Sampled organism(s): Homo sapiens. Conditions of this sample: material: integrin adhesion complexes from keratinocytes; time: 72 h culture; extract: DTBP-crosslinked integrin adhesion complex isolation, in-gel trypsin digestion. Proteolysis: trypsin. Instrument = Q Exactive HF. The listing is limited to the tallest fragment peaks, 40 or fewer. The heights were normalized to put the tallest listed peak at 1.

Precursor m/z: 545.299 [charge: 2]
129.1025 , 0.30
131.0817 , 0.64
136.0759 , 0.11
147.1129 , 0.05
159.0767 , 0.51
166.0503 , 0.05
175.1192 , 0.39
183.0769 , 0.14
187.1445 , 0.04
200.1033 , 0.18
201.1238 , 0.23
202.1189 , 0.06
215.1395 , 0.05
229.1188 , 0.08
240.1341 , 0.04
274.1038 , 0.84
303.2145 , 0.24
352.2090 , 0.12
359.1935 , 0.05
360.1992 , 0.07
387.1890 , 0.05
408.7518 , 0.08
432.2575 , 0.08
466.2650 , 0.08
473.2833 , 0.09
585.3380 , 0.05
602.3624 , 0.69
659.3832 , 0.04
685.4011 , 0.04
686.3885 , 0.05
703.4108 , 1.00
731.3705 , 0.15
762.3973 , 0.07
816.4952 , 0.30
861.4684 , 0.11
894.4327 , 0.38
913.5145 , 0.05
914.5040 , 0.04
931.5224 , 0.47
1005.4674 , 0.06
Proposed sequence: SADLTGLEKR (confidence 99%)
Modifications: none
Elemental formula: C45H80N14O17
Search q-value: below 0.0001
From protein: Laminin subunit beta-3 (LAMB3, Q13751)
Protein positions: 1144-1153
Observed mass: 1088.583 Da
Labelled peaks: 131.0817 = a2 | 159.0767 = b2 | 175.1192 = y1 | 187.1445 = internal-LT-CO | 201.1238 = internal-DL-CO | 215.1395 = internal-LT | 229.1188 = internal-DL | 274.1038 = b3 | 303.2145 = y2 | 352.2090 = y6^2 | 359.1935 = a4 | 387.1890 = b4 | 408.7518 = y7^2 | 432.2575 = y3 | 466.2650 = y8^2 | 585.3380 = y5-NH3 | 602.3624 = y5 | 685.4011 = y6-H2O | 686.3885 = y6-NH3 | 703.4108 = y6 | 816.4952 = y7 | 913.5145 = y8-H2O | 914.5040 = y8-NH3 | 931.5224 = y8